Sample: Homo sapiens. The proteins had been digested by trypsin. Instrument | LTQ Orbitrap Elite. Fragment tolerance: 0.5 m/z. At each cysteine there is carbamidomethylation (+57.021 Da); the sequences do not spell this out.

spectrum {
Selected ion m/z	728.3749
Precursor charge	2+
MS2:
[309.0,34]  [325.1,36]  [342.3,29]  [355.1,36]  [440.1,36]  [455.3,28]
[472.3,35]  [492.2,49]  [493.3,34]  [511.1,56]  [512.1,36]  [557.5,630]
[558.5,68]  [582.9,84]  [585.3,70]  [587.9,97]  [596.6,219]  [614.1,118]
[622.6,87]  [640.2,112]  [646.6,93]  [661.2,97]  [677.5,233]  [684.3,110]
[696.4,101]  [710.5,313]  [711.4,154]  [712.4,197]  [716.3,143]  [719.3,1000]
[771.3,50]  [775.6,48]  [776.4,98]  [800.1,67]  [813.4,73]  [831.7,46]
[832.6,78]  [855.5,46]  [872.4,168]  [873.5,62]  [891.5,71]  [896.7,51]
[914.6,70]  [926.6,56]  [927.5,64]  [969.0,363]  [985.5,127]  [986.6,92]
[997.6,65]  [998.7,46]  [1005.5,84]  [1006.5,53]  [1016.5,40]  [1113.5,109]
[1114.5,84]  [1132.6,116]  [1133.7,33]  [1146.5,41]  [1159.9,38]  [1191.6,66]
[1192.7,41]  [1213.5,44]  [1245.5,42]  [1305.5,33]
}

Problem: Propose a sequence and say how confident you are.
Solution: YTWNDVGQLVEK[+4.0251]
Probability correct: 0.99

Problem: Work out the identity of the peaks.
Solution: y4 at 492.2, y10 2+ at 596.6, y6 at 677.5, precursor-H2O 2+ at 719.3, y7 at 776.4, y8 at 891.5, y9 at 1005.5, y9 isotope at 1006.5, y10 at 1191.6, y10 isotope at 1192.7, b11 at 1305.5

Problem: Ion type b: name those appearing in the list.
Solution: b11.

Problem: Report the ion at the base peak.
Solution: You are looking at precursor-H2O 2+ at m/z 719.3, which corresponds to the whole peptide after loss of water.